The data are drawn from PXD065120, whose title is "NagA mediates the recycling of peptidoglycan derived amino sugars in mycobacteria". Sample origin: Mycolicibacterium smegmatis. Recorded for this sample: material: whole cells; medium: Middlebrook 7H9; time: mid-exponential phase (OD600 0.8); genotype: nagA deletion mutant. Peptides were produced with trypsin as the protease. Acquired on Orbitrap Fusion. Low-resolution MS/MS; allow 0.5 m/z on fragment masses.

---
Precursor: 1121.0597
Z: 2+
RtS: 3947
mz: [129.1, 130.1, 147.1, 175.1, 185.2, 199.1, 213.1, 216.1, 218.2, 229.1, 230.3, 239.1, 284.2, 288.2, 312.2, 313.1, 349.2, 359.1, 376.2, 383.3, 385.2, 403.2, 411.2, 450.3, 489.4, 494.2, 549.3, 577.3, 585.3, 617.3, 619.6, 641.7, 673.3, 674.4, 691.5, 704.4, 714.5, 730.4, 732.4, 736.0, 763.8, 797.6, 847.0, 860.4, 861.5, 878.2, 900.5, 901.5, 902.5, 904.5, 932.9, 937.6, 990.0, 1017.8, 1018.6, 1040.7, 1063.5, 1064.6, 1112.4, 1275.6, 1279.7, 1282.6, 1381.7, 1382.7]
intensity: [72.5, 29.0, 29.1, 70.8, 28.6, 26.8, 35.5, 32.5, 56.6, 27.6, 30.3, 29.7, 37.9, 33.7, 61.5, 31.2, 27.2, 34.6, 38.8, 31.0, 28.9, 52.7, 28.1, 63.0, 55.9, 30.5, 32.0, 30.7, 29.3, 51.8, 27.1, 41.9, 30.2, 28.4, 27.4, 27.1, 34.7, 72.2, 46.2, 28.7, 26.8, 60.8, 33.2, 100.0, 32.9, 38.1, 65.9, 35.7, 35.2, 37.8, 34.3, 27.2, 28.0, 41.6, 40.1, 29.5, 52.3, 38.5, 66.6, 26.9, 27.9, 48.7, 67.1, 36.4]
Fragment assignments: {"y1 +K": 147.1, "y2 +A": 218.2, "y3 +M": 349.2, "y4 +T": 450.3, "y5 +V": 549.3, "y13": 1381.7, "b3 +TGA": 230.3, "b7": 732.4, "b11²⁺": 585.3, "b12 +I": 1282.6, "b16²⁺": 847.0, "y1-H2O": 129.1, "b4-H2O": 359.1, "b6-H2O": 577.3, "b7-H2O": 714.5, "a7": 704.4, "y13²⁺ or b13²⁺": 691.5, "y8 or b8": 860.4, "y13 13C": 1382.7}
Assignment: TGAFFAHQHDGIVPDVVTMAK
Probability: 99%
Formula: C101H153N27O29S
Intensity explained: 32%
Bonds covered: 10 of 20
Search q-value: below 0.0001
Protein's organism: Mycolicibacterium smegmatis